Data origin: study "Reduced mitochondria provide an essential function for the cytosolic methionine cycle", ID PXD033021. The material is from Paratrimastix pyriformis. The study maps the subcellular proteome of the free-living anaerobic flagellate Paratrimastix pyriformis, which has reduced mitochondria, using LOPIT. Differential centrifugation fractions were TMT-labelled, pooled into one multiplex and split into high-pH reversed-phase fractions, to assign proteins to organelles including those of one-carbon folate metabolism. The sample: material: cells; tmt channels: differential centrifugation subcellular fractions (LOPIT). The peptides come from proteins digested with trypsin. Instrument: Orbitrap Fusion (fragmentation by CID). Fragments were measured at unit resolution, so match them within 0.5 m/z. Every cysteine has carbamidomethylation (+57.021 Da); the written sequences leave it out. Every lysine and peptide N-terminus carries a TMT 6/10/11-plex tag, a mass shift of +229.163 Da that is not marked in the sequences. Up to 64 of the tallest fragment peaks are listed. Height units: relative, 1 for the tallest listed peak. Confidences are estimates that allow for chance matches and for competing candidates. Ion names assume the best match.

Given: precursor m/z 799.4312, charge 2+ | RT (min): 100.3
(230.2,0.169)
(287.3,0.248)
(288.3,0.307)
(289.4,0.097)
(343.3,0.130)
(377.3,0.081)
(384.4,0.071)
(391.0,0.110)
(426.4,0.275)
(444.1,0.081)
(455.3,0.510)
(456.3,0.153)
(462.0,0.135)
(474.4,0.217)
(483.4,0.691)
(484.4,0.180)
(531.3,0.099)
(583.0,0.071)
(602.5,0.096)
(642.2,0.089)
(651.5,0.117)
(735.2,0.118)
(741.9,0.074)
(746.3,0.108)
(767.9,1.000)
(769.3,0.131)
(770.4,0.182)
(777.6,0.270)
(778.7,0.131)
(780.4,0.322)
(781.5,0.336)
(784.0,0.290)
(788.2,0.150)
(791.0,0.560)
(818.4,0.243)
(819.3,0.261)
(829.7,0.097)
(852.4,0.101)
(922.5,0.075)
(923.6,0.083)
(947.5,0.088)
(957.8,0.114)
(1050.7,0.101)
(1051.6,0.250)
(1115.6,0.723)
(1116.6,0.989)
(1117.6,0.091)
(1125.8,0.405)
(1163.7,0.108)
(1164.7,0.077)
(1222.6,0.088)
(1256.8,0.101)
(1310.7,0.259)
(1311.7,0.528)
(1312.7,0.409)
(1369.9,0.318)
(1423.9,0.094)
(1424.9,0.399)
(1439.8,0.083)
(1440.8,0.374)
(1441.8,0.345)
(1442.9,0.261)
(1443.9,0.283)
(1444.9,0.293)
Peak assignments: 818.4 y7, 947.5 y8 +E, 474.4 y8²⁺, 1115.6 y10 +PA, 1311.7 y12 +PV, 287.3 b1 +G, 384.4 b2 +P, 483.4 b3 +V, 651.5 b5 +PA, 780.4 b6 +E, 922.5 b8 +AA, 1050.7 b9 +Q, 1163.7 b10 +L, 1423.9 b12 +ME, 531.3 y4-NH3, 455.3 a3, 484.4 b3+i, 1164.7 b10+i, 1312.7 y12+i
Shortlist:
1) GPVPAEAAQLMER - very strong
Modifications: only the fixed ones
Elemental formula: C66[13C]4H117N18[15N]O21S
Monoisotopic mass: 1596.8497 Da
Error: -1.1 ppm
Explained intensity: 32%
Backbone bonds with an ion: 9 of 12
Taxon: Paratrimastix pyriformis
Neutral mass: 1596.848 Da
Residues whose order the peaks leave open: P4-A5, M11-E12